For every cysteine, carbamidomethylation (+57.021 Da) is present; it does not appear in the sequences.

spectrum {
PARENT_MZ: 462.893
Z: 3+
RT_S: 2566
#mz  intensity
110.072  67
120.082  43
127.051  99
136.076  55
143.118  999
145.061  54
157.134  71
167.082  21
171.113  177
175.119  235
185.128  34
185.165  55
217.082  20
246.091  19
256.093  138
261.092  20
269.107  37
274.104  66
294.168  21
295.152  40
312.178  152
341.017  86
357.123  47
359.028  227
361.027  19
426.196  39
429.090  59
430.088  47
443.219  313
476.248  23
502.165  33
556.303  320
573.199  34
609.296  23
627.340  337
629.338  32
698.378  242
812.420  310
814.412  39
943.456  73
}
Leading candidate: GLGSEMNAALMHR
Confidence in the match: 0.99
PTMs: none
Formula: C56H95N19O18S2
Monoisotopic mass: 1385.6544 Da
Intensity explained: 82%
Stretches of unproven order: G1-L2, G3-E5
Peak annotations: 175.12 y1, 312.18 y2, 443.22 y3, 556.30 y4, 627.34 y5, 698.38 y6, 812.42 y7, 943.46 y8, 171.11 b2, 294.17 y2-18, 295.15 y2-17, 426.20 b5-18, 143.12 a2, 127.05 internal GS-18, 145.06 internal GS, 157.13 internal AL-28, 185.13 internal AL, 217.08 internal SE, 246.09 internal MN, 256.09 internal GSE-18, 261.09 internal EM, 269.11 internal MH, 274.10 internal GSE, 110.07 Imm-H

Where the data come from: Origin (species): Homo sapiens. Peptide fragmentation: HCD.